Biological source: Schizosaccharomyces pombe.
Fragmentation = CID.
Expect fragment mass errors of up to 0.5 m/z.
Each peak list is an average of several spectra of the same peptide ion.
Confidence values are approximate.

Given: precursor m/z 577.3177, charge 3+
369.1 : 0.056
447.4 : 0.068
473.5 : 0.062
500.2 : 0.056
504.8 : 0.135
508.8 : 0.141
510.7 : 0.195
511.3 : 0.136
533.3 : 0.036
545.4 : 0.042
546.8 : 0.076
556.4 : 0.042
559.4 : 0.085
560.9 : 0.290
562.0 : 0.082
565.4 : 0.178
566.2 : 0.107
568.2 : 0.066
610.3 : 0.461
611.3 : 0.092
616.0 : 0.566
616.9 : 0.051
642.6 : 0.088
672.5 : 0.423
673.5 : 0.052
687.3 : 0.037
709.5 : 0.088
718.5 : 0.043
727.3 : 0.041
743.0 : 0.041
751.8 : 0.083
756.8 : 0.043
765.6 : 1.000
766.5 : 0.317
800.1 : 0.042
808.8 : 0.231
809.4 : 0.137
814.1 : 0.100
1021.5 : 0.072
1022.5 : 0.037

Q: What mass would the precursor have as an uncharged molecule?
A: Taking the proton mass 1.00728 off the m/z and then multiplying by 3 gives 1728.931 Da.

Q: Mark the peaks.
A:
447.4  y4
610.3  y5
709.5  y6
473.5  y8++
508.8  y9++
565.4  y10++
616.0  y11++
672.5  y12++
765.6  y13++
809.4  y14++
1021.5  b9
511.3  b9++
560.9  b10++
642.6  b11++
743.0  b13++
556.4  y10-H2O++
800.1  y14-H2O++
611.3  y5 isotope
1022.5  b9 isotope

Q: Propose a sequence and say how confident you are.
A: ISWITLAHVVYSNAR (high)

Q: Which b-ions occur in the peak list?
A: b9, b10, b11 and b13.

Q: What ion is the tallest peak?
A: At m/z 765.6 the ion is y13++, which denotes the last 13 residues (WITLAHVVYSNAR), charge 2+.

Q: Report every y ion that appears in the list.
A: y4, y5, y6, y8, y9, y10, y11, y12, y13 and y14.

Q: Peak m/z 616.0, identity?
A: You are looking at y11++ at m/z 616.0, which corresponds to the last 11 residues (TLAHVVYSNAR), charge 2+.